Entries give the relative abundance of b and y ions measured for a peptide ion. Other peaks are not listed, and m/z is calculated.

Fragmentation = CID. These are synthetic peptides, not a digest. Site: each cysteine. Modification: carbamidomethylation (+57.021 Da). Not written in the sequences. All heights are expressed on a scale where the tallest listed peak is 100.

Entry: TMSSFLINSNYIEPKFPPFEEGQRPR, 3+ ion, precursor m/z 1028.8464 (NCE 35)
307.180 1 y5^2
371.701 6 y6^2
428.273 3 y3
509.757 2 y8^2
554.228 1 b5
556.331 2 y4
558.283 8 y9^2
606.810 62 y10^2
613.353 8 y5
667.312 4 b6
680.344 19 y11^2
742.395 4 y6
744.391 7 y12^2
780.396 3 b7
792.918 100 y13^2
857.439 19 y14^2
863.429 3 b15^2
871.438 2 y7
894.439 3 b8
913.981 17 y15^2
936.964 5 b16^2
981.471 4 b9
985.490 10 b17^2
995.513 12 y16^2
1018.506 11 y8
1052.534 17 y17^2
1096.050 42 y18^2
1107.551 3 b19^2
1115.559 3 y9
1153.072 94 y19^2
1172.072 3 b20^2
1209.614 71 y20^2
1212.612 4 y10
1236.593 3 b21^2
1258.577 9 b11
1265.104 4 b22^2
1266.156 54 y21^2
1329.133 2 b23^2
1339.690 14 y22^2
1359.680 2 y11
1371.661 6 b12
1383.206 26 y23^2
1426.722 43 y24^2
1455.710 9 b25^2
1500.704 7 b13
1584.828 3 y13
1597.757 1 b14
1725.852 2 b15
1872.920 8 b16

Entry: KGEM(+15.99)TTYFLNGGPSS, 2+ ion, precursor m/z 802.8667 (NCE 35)
290.135 21 y3
347.156 9 y4
404.178 16 y5
462.202 2 b4
487.718 2 b8^2
518.221 18 y6
544.260 3 b9^2
563.249 6 b5
601.282 3 b10^2
629.792 6 b11^2
631.305 21 y7
658.303 7 b12^2
664.297 18 b6
706.829 13 b13^2
750.345 100 b14^2
778.373 37 y8
827.360 44 b7
941.436 15 y9
974.429 40 b8
1042.484 7 y10
1087.513 63 b9
1143.532 3 y11
1201.556 38 b10
1258.577 14 b11
1315.599 46 b12
1476.631 1 y14

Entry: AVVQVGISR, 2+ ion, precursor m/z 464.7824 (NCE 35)
171.113 14 b2
175.119 18 y1
262.151 18 y2
266.166 2 y5^2
270.181 15 b3
330.195 3 y6^2
375.235 12 y3
379.730 100 y7^2
398.240 14 b4
429.264 3 y8^2
432.257 72 y4
497.308 48 b5
531.325 35 y5
554.330 9 b6
659.383 39 y6
667.414 13 b7
754.446 3 b8
758.452 42 y7